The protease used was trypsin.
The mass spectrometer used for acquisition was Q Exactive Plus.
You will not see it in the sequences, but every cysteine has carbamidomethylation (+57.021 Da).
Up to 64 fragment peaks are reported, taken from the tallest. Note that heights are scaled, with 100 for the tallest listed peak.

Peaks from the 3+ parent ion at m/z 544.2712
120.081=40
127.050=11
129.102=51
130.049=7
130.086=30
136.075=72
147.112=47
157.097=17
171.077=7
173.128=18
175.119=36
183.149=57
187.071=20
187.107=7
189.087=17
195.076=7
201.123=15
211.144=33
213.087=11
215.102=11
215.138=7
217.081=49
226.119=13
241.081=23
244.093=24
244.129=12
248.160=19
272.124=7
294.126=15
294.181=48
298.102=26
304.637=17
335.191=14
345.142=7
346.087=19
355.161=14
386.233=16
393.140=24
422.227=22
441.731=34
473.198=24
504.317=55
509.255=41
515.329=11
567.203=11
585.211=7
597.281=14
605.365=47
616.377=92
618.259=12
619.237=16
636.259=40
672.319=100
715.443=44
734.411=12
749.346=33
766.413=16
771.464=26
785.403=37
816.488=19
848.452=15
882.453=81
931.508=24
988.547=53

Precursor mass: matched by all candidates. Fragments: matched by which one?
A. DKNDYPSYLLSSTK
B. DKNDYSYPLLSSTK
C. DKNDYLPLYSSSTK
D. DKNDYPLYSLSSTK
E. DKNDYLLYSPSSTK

Answer: C (DKNDYLPLYSSSTK). Matches among the b and y ions: 7 for A, 7 for B, 13 for C, 8 for D and 10 for E.

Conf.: 99%
What each peak is: 672.32 y6 | 882.45 y8 | 136.08 imm(Y) | 129.10 y1-H2O | 147.11 y1 | 509.26 y5 | 636.26 b5 | 785.40 y7 | 441.73 y8^2+ | 749.35 b6 | 130.09 y1-NH3 | 473.20 b4 | 393.14 internal NDY | 422.23 y4 | 248.16 y2 | 619.24 b5-NH3 | 335.19 y3 | 226.12 b2-H2O | 244.13 b2 | 171.08 b3-NH3^2+